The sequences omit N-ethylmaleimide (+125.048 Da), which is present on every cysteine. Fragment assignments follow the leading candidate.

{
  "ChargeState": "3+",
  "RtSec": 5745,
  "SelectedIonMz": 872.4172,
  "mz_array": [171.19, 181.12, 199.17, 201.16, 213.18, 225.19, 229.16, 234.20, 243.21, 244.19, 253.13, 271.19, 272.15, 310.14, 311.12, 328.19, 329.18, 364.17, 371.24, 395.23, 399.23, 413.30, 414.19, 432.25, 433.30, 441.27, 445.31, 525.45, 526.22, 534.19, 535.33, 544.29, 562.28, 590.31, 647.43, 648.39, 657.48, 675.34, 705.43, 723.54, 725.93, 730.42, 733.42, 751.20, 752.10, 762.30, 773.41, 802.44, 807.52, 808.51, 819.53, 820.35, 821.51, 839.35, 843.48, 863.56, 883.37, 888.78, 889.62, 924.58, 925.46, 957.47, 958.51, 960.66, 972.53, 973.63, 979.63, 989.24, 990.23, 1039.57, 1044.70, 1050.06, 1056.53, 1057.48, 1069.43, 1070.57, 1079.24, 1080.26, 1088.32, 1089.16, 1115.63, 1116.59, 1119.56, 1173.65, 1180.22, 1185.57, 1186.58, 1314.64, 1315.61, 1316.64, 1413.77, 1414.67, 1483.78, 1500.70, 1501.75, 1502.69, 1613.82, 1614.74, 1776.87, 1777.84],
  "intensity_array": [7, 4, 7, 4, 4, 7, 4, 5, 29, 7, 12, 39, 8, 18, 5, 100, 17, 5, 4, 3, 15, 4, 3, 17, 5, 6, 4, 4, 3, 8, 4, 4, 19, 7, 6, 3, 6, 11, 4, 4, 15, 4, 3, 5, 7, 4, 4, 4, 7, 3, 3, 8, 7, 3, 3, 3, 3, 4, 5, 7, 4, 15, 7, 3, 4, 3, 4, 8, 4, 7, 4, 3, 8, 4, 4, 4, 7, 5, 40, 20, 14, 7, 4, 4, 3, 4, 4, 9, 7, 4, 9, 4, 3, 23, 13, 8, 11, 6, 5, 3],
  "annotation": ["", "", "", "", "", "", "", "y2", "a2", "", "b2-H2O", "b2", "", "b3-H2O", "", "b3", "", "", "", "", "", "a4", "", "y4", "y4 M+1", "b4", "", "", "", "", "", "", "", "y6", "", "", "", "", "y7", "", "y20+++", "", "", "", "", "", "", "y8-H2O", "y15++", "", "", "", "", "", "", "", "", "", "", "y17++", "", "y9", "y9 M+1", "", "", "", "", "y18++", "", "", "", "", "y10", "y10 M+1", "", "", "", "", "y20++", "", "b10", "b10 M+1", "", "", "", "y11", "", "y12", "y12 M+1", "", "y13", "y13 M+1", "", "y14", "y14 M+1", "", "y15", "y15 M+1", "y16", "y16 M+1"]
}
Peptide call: [Acetyl]-DLGLPTEAYISVEEVHDDGTPTSK, medium
Precursor neutral mass: 2614.230 Da

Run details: The study covers Homo sapiens and Mus musculus. Experimental condition: extract: in-gel tryptic digest. Protein digestion was performed with trypsin. The spectra come from Orbitrap Fusion Lumos, and fragmentation was by HCD. Fragment tolerance: 0.5 m/z.